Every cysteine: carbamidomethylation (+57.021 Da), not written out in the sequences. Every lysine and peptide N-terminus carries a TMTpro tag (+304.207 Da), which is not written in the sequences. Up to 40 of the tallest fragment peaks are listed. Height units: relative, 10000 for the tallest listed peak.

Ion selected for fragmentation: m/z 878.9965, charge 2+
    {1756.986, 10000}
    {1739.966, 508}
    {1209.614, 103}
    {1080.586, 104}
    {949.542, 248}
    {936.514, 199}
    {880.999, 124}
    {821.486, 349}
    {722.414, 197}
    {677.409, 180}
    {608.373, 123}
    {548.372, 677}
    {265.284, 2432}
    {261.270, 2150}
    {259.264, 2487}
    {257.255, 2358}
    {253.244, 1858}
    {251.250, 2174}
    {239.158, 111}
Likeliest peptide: GVFNVQMEPK
Assignment confidence: very likely
Mods: only the fixed ones
Molecular formula: C67[13C]14H131N15[15N]4O21S
Error: -3.1 ppm
Intensity explained: 46%
Observed mass: 1755.978 Da
Assignments: p (1756.986) | y2 (548.372) | b5 (821.486) | b6 (949.542) | y5 (936.514) | b4 (722.414) | y3 (677.409) | b3 (608.373) | b7 (1080.586) | b8 (1209.614)

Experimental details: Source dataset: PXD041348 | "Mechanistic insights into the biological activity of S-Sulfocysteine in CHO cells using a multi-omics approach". Derived from Cricetulus griseus. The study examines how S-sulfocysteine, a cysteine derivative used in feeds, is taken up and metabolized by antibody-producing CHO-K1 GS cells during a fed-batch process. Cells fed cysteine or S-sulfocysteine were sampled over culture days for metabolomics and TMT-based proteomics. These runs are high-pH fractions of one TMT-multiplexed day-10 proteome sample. Sample conditions: run type: fraction series; strain: CHO-K1 GS; material: cells; extract: tryptic peptides, high pH reversed-phase fraction; fraction: fraction 4. The proteins had been digested by trypsin. Spectra from timsTOF Pro.